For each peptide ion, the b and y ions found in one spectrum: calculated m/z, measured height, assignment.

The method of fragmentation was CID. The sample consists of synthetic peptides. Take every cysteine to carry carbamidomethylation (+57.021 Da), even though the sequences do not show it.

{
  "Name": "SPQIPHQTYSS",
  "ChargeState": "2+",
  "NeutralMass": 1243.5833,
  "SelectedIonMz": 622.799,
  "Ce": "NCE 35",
  "data": [[185.0921, 2, "b2"], [193.0819, 6, "y2"], [313.1506, 11, "b3"], [356.1452, 3, "y3"], [394.7061, 1, "b7^2+"], [426.2347, 45, "b4"], [445.2299, 7, "b8^2+"], [457.1929, 12, "y4"], [466.7273, 2, "y8^2+"], [523.2875, 4, "b5"], [526.7616, 35, "b9^2+"], [530.7565, 14, "y9^2+"], [570.2776, 70, "b10^2+"], [579.2829, 23, "y10^2+"], [585.2515, 10, "y5"], [660.3464, 6, "b6"], [722.3104, 7, "y6"], [788.4050, 6, "b7"], [819.3632, 100, "y7"], [889.4526, 12, "b8"], [932.4472, 20, "y8"], [1052.5160, 18, "b9"], [1060.5059, 3, "y9"]]
}

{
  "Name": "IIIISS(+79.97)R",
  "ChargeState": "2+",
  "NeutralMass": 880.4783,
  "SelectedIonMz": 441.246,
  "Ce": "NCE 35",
  "data": [[227.1754, 50, "b2"], [328.1624, 6, "y5^2+"], [340.2595, 15, "b3"], [342.1173, 2, "y2"], [384.7044, 1, "y6^2+"], [429.1494, 10, "y3"], [453.3435, 3, "b4"], [540.3755, 1, "b5"], [542.2334, 21, "y4"], [655.3174, 100, "y5"], [768.4016, 2, "y6"]]
}

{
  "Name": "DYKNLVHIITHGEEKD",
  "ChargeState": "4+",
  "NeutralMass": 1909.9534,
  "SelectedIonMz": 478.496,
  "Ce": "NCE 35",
  "data": [[357.6563, 6, "y6^2+"], [391.1823, 6, "y3"], [393.5315, 83, "y10^3+"], [407.1925, 6, "b3"], [408.1801, 11, "y7^2+"], [426.5543, 11, "y11^3+"], [435.7271, 17, "b7^2+"], [445.5787, 67, "b11^3+"], [464.7222, 33, "y8^2+"], [492.2691, 6, "b8^2+"], [502.2633, 44, "y13^3+"], [507.6001, 11, "b13^3+"], [521.2354, 33, "b4"], [544.9617, 33, "y14^3+"], [550.6143, 17, "b14^3+"], [577.2464, 39, "y5"], [589.7936, 100, "y10^2+"], [593.3126, 39, "b15^3+"], [599.3350, 11, "b10^2+"], [634.3195, 22, "b5"], [733.3879, 17, "b6"], [752.8914, 11, "y13^2+"], [815.3530, 6, "y7"], [825.4177, 6, "b14^2+"], [928.4371, 6, "y8"]]
}

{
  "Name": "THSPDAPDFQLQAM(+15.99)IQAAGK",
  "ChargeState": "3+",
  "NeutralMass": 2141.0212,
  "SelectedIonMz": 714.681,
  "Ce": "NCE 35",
  "data": [[204.1343, 3, "y2"], [239.1139, 3, "b2"], [275.1714, 10, "y3"], [326.1459, 2, "b3"], [346.2085, 21, "y4"], [403.2155, 5, "y8^2+"], [467.2448, 8, "y9^2+"], [474.2671, 22, "y5"], [484.7090, 10, "b9^2+"], [523.7868, 17, "y10^2+"], [538.2256, 4, "b5"], [548.7383, 24, "b10^2+"], [587.3511, 24, "y6"], [605.2804, 37, "b11^2+"], [609.2627, 16, "b6"], [661.3503, 14, "y12^2+"], [669.3097, 46, "b12^2+"], [704.8282, 38, "b13^2+"], [706.3155, 15, "b7"], [734.3865, 23, "y7"], [767.3901, 18, "y14^2+"], [778.3459, 14, "b14^2+"], [802.9087, 2, "y15^2+"], [805.4236, 46, "y8"], [821.3424, 13, "b8"], [834.8879, 29, "b15^2+"], [898.9172, 45, "b16^2+"], [908.9485, 3, "y17^2+"], [933.4822, 40, "y9"], [934.4358, 64, "b17^2+"], [952.4645, 10, "y18^2+"], [968.4108, 6, "b9"], [969.9543, 100, "b18^2+"], [998.4651, 15, "b19^2+"], [1020.9940, 2, "y19^2+"], [1046.5663, 16, "y10"], [1096.4694, 15, "b10"], [1174.6249, 2, "y11"], [1209.5535, 8, "b11"], [1337.6121, 2, "b12"]]
}

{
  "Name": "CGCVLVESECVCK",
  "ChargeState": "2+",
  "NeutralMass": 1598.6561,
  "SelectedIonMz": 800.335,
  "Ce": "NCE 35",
  "data": [[307.1435, 3, "y2"], [378.0900, 11, "b3"], [406.2119, 2, "y3"], [477.1584, 9, "b4"], [562.2598, 5, "y9^2+"], [566.2425, 10, "y4"], [590.2425, 17, "b5"], [611.7939, 2, "y10^2+"], [689.3109, 24, "b6"], [691.8093, 6, "y11^2+"], [695.2851, 7, "y5"], [782.3171, 100, "y6"], [818.3535, 10, "b7"], [905.3856, 4, "b8"], [911.3597, 43, "y7"], [1010.4282, 41, "y8"], [1034.4281, 4, "b9"], [1123.5122, 27, "y9"], [1194.4587, 2, "b10"], [1222.5806, 7, "y10"], [1293.5272, 5, "b11"], [1453.5579, 4, "b12"]]
}

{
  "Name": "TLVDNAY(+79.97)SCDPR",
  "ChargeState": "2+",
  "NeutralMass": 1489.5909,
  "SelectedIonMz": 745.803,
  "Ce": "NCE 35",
  "data": [[215.1390, 4, "b2"], [272.1717, 83, "y2"], [314.2074, 9, "b3"], [387.1987, 11, "y3"], [429.2344, 12, "b4"], [439.1491, 8, "y6^2+"], [474.6677, 2, "y7^2+"], [531.6891, 2, "y8^2+"], [543.2773, 13, "b5"], [547.2293, 7, "y4"], [589.2026, 9, "y9^2+"], [614.3144, 20, "b6"], [634.2614, 47, "y5"], [638.7368, 59, "y10^2+"], [695.2789, 11, "y11^2+"], [857.3441, 21, "b7"], [877.2910, 71, "y6"], [944.3761, 7, "b8"], [948.3281, 26, "y7"], [1062.3711, 30, "y8"], [1104.4067, 4, "b9"], [1177.3979, 56, "y9"], [1219.4337, 100, "b10"], [1276.4664, 15, "y10"], [1316.4865, 5, "b11"]]
}

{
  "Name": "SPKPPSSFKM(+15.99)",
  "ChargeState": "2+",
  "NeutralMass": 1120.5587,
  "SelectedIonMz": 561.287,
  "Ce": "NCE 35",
  "data": [[166.0532, 10, "y1"], [185.0921, 4, "b2"], [254.1499, 2, "b5^2+"], [294.1482, 5, "y2"], [313.1870, 19, "b3"], [356.6703, 1, "y6^2+"], [405.1967, 17, "y7^2+"], [410.2398, 2, "b4"], [414.7162, 1, "b8^2+"], [441.2166, 4, "y3"], [469.2442, 100, "y8^2+"], [478.7636, 23, "b9^2+"], [507.2926, 6, "b5"], [517.7706, 8, "y9^2+"], [594.3246, 1, "b6"], [615.2807, 3, "y5"], [681.3566, 5, "b7"], [712.3334, 9, "y6"], [809.3862, 94, "y7"], [828.4250, 25, "b8"], [937.4811, 6, "y8"], [956.5200, 32, "b9"]]
}

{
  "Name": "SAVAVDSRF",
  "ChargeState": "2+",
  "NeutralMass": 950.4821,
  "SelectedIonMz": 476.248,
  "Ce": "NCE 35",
  "data": [[159.0764, 12, "b2"], [166.0863, 71, "y1"], [258.1448, 46, "b3"], [312.1610, 4, "y5^2+"], [322.1874, 8, "y2"], [329.1819, 62, "b4"], [393.7089, 62, "b8^2+"], [397.2138, 75, "y7^2+"], [409.2194, 21, "y3"], [428.2504, 67, "b5"], [432.7323, 8, "y8^2+"], [524.2463, 100, "y4"], [543.2773, 12, "b6"], [623.3148, 83, "y5"], [630.3093, 8, "b7"], [694.3519, 100, "y6"], [786.4105, 92, "b8"], [793.4203, 25, "y7"]]
}

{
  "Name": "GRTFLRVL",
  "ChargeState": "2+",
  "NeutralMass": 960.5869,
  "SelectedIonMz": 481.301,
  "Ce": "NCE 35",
  "data": [[214.1299, 11, "b2"], [231.1703, 6, "y2"], [231.6266, 3, "b4^2+"], [366.2192, 100, "b6^2+"], [387.2714, 14, "y3"], [415.7534, 17, "b7^2+"], [452.7900, 9, "y7^2+"], [462.2459, 6, "b4"], [500.3555, 17, "y4"], [575.3300, 17, "b5"], [647.4239, 23, "y5"], [748.4716, 46, "y6"]]
}

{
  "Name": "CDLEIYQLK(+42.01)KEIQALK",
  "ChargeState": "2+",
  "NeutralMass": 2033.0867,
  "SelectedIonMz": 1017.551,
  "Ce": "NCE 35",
  "data": [[331.2340, 10, "y3"], [389.1489, 15, "b3"], [459.2926, 6, "y4"], [500.3135, 9, "y8^2+"], [518.1915, 17, "b4"], [556.8555, 4, "y9^2+"], [572.3766, 17, "y5"], [603.2972, 3, "b9^2+"], [631.2756, 14, "b5"], [667.3447, 2, "b10^2+"], [701.4192, 16, "y6"], [702.4165, 9, "y11^2+"], [731.8660, 10, "b11^2+"], [758.9585, 18, "y12^2+"], [788.4080, 8, "b12^2+"], [794.3389, 9, "b6"], [823.4798, 11, "y13^2+"], [829.5142, 42, "y7"], [852.4373, 26, "b13^2+"], [880.0219, 58, "y14^2+"], [887.9558, 26, "b14^2+"], [922.3975, 14, "b7"], [937.5353, 7, "y15^2+"], [944.4979, 8, "b15^2+"], [999.6197, 100, "y8"], [1035.4816, 11, "b8"], [1112.7037, 40, "y9"], [1205.5870, 15, "b9"], [1240.7623, 23, "y10"], [1333.6820, 3, "b10"], [1403.8257, 69, "y11"], [1462.7246, 17, "b11"], [1516.9098, 18, "y12"], [1575.8087, 20, "b12"], [1645.9524, 5, "y13"], [1703.8673, 11, "b13"], [1759.0364, 4, "y14"], [1774.9044, 4, "b14"], [1887.9884, 4, "b15"]]
}

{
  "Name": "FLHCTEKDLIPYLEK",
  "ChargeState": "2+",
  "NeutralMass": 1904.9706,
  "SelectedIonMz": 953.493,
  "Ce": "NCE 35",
  "data": [[389.2395, 8, "y3"], [398.2187, 8, "b3"], [495.7790, 1, "y8^2+"], [516.2344, 3, "b8^2+"], [552.3028, 3, "y4"], [558.2493, 3, "b4"], [559.8264, 6, "y9^2+"], [629.3184, 1, "b10^2+"], [649.3555, 100, "y5"], [659.2970, 6, "b5"], [674.8716, 25, "y11^2+"], [754.8869, 7, "y12^2+"], [759.3765, 6, "b12^2+"], [762.4396, 11, "y6"], [788.3396, 11, "b6"], [815.9185, 15, "b13^2+"], [823.4163, 51, "y13^2+"], [875.5237, 14, "y7"], [880.4398, 24, "b14^2+"], [916.4346, 10, "b7"], [990.5506, 4, "y8"], [1031.4615, 8, "b8"], [1118.6456, 10, "y9"], [1144.5455, 10, "b9"], [1247.6882, 3, "y10"], [1257.6296, 89, "b10"], [1348.7358, 10, "y11"], [1508.7665, 6, "y12"], [1517.7457, 3, "b12"]]
}